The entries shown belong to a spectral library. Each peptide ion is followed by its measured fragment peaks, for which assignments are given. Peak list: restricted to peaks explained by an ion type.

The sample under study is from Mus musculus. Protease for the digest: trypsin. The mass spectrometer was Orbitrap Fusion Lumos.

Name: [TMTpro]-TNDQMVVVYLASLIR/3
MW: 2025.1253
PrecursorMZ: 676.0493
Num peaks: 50
136.076 7 immonium Y
158.092 1 y1-NH3
171.149 5 internal-VV-CO
175.119 11 y1
199.144 4 internal-VV
203.121 2 internal-MV-CO
231.116 1 internal-MV
235.144 3 internal-VY-CO
244.093 3 internal-DQ
249.160 3 internal-YL-CO
254.150 3 internal-LAS-H2O
263.139 3 internal-VY
271.176 5 y2-NH3
272.160 2 internal-LAS
277.155 3 internal-YL
288.203 5 y2
305.214 4 intact tag
362.207 2 internal-VVY
376.223 2 internal-VYL
384.260 2 y3-NH3
385.244 2 internal-LASL
401.287 3 y3
406.262 8 b1
471.292 2 y4-NH3
488.319 14 y4
502.295 2 b2-H2O
520.305 15 b2
559.356 25 y5
617.321 4 b3-H2O
618.305 2 b3-NH3
635.332 40 b3
672.440 23 y6
735.395 6 a4
746.364 5 b4-NH3
763.390 100 b4
818.481 1 y7-NH3
835.503 50 y7
866.436 8 a5
877.405 4 b5-NH3
894.430 75 b5
916.557 1 y8-H2O
934.571 42 y8
965.504 3 a6
976.473 2 b6-NH3
993.499 34 b6
1033.639 43 y9
1092.567 13 b7
1132.707 14 y10
1191.635 4 b8
1263.747 4 y11
Match confidence: confident

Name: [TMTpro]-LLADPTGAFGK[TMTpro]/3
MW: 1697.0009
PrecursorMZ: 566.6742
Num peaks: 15
120.081 25 immonium F
238.118 9 internal-PTG-H2O
256.129 4 internal-PTG
305.214 13 intact tag
390.303 5 a1
418.298 24 b1
451.320 37 y1
508.341 55 y2
531.382 19 b2
602.419 22 b3
655.409 26 y3
717.446 100 b4
726.447 4 y4
783.467 8 y5
972.567 4 b7
Match confidence: confident

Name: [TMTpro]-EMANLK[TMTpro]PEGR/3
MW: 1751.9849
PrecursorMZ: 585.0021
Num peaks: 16
158.092 20 y1-NH3
175.119 53 y1
232.140 77 y2
305.214 87 intact tag
406.262 17 a1
434.257 49 b1
441.209 21 y4-NH3
458.236 86 y4
565.298 17 b2
636.334 23 b3
750.378 59 b4
890.534 13 y5
1188.701 20 y8
1295.763 40 b6
1319.743 33 y9
1752.994 100 parent
Match confidence: confident